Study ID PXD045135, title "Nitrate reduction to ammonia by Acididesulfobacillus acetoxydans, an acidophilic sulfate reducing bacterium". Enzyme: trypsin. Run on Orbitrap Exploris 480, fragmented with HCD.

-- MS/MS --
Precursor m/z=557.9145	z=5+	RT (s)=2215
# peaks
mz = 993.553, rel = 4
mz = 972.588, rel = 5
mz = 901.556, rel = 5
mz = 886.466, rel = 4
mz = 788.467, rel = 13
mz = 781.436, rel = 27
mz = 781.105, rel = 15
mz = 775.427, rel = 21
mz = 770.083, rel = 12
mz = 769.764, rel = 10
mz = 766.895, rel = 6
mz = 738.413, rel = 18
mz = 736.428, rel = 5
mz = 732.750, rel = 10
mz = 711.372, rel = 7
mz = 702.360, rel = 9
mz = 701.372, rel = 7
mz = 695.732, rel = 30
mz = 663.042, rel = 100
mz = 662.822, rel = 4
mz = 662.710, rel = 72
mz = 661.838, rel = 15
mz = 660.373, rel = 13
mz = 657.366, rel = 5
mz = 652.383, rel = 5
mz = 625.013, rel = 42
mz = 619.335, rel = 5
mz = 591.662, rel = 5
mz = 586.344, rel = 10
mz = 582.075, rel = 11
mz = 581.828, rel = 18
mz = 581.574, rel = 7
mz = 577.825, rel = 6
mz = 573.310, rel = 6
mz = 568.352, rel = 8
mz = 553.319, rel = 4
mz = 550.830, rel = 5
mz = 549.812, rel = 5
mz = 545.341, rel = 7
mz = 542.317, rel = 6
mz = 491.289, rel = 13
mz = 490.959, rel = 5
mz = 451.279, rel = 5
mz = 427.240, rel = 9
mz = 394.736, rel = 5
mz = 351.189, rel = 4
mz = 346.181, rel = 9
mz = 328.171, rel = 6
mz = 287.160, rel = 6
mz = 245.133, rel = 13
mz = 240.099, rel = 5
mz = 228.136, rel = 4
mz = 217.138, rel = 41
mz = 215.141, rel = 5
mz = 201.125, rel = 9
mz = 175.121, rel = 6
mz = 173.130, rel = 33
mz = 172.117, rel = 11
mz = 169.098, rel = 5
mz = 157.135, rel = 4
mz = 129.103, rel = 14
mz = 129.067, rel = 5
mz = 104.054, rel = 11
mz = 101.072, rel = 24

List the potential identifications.
MITVQQVITDRDTLAQALKDKIER
Match probability: 0.99
Also possible: none found

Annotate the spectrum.
- 663.04: y17+++ isotope
- 662.71: y17+++
- 625.01: y16+++
- 217.14: a2+
- 173.13: TV-CO internal
- 695.73: y18+++
- 781.44: y20+++ isotope
- 101.07: imm Q
- 738.41: y19+++
- 781.11: y20+++
- 660.37: y5+
- 245.13: b2+
- 788.47: y6+
- 104.05: imm M
- 586.34: y10++
- 201.13: TV internal
- 427.24: b4-H2O+
- 346.18: b3+
- 701.37: b6+
- 545.34: y4+
- 542.32: y9-NH3++
- 573.31: b5+
- 577.83: y10-NH3++
- 328.17: b3-H2O+
- 175.12: y1+
- 972.59: y8+
- 901.56: y7+
- 550.83: y9++
- 394.74: y6++
- 451.28: y7++
- 215.14: IT internal
- 228.14: VQ internal
- 993.55: y17++

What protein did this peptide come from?
UDP-N-acetyl-D-glucosamine 6-dehydrogenase (DEACI_0263, A0A8S0XUQ6), residues 1 to 24.